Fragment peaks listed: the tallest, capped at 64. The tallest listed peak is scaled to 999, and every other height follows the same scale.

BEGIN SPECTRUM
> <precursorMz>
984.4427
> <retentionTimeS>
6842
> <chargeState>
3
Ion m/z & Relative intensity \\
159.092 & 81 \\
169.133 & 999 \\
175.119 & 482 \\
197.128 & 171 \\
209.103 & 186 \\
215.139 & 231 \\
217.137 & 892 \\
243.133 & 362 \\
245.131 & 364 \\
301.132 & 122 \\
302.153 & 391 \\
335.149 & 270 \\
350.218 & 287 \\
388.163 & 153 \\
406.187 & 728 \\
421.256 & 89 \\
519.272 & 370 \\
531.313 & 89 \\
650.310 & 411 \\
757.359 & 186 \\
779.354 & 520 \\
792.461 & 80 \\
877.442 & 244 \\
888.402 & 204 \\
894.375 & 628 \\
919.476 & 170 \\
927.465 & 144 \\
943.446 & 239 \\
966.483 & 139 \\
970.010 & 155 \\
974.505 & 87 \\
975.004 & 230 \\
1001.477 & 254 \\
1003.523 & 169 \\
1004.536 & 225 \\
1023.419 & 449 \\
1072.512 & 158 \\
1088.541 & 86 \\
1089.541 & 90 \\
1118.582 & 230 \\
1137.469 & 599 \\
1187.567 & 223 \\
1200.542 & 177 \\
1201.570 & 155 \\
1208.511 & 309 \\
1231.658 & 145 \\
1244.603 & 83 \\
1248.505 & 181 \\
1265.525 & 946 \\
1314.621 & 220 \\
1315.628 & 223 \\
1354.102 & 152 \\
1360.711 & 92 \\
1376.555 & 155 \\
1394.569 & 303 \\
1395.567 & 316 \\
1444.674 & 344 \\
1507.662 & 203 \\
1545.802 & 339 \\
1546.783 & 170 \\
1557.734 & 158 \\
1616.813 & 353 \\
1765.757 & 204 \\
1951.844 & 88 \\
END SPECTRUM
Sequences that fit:
- LMGAGASYHLWGAELEGANEDEMLAC[Carbamidomethyl]R | 99%
Precursor error: +0.5 ppm
Share of listed intensity explained: 63%
Backbone bonds with an ion: 20 of 26
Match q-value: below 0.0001
Protein's organism: Ruegeria pomeroyi
Matched peaks:
1265.53  y11
217.14  a2
406.19  y3
894.38  y7
1137.47  y9
779.35  y6
175.12  y1
1023.42  y8
650.31  y5
302.15  b3
519.27  y4
245.13  b2
243.13  EL internal
1444.67  b14
1395.57  y12 M+1
1208.51  y10
1394.57  y12
335.15  y2
1001.48  b10
215.14  EL-CO internal
1187.57  b11
1315.63  b13
888.40  b9
1507.66  y13
1248.51  y11-NH3
1557.73  b15
1376.56  y12-H2O
388.16  SYH internal
1354.10  y25++
301.13  YH internal
1244.60  b12
159.09  imm W

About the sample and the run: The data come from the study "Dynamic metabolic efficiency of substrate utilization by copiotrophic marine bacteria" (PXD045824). Organisms in this study: Alteromonas macleodii and Ruegeria pomeroyi DSS-3. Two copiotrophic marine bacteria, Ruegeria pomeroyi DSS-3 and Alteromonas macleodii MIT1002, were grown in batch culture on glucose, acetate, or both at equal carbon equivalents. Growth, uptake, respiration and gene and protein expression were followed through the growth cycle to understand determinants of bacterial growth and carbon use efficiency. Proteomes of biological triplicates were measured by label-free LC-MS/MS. The sample: strain: DSS-3; material: cells; medium: acetate. Enzyme used for proteolysis: trypsin. Analysis was carried out on Orbitrap Fusion.